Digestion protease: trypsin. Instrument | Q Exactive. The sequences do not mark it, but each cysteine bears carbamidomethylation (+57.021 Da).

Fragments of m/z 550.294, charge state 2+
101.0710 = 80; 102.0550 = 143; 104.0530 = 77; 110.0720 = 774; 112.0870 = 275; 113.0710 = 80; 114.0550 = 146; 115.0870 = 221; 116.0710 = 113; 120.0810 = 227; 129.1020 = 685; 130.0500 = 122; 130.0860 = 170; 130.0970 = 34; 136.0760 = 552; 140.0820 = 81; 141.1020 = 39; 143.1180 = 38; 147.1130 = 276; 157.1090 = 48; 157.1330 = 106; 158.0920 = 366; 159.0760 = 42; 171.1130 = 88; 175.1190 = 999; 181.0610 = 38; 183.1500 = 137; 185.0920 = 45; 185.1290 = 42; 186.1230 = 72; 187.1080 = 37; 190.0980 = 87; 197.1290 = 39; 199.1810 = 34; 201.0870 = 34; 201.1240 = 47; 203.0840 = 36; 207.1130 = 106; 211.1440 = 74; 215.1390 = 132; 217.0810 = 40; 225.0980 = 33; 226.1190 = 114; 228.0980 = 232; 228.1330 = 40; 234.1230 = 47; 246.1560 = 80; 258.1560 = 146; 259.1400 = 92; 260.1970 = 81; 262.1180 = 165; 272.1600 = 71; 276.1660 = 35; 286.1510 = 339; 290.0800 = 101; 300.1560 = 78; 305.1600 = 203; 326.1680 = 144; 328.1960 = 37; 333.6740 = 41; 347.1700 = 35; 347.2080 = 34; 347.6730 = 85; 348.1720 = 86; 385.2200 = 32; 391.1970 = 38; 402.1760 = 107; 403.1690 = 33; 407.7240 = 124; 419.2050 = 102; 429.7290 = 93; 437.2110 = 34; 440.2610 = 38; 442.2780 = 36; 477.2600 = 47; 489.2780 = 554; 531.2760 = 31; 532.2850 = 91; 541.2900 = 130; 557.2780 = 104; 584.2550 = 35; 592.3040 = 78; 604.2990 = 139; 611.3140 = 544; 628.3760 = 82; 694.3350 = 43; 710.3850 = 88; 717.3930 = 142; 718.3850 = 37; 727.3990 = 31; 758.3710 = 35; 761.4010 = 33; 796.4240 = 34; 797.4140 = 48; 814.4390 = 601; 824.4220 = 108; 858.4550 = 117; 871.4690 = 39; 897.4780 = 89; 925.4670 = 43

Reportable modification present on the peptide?
Yes, the peptide carries acetylation on the N-terminus.

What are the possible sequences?
* [+42.0106]-SRPLDVNTR (high, 99%)

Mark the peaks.
175.1190 is y1 | 814.4390 is y7 | 489.2780 is y4 | 611.3140 is b5 | 158.0920 is y1-NH3 | 286.1510 is b2 | 112.0870 is immonium R-NH3 | 258.1560 is a2 | 326.1680 is int PLD | 102.0550 is a1 | 717.3930 is y6 | 604.2990 is y5 | 541.2900 is precursor-H2O^2+ | 407.7240 is y7^2+ | 130.0500 is b1 | 824.4220 is b7 | 259.1400 is y2-NH3 | 897.4780 is a8 | 710.3850 is b6 | 157.1090 is y1-H2O | 797.4140 is y7-NH3 | 477.2600 is y8-NH3^2+ | 925.4670 is b8 | 276.1660 is y2 | 796.4240 is y7-H2O

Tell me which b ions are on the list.
b1, b2, b5, b6, b7 and b8.

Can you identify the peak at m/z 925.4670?
The m/z 925.4670 peak is b8, meaning the first 8 residues (SRPLDVNT), charge 1+.

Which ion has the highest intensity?
Assignment for m/z 175.1190: y1, i.e. the last residue (R), charge 1+.

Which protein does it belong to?
Imidazoleglycerol-phosphate dehydratase (NCU01299, Q1K7W6), residues 2 to 10.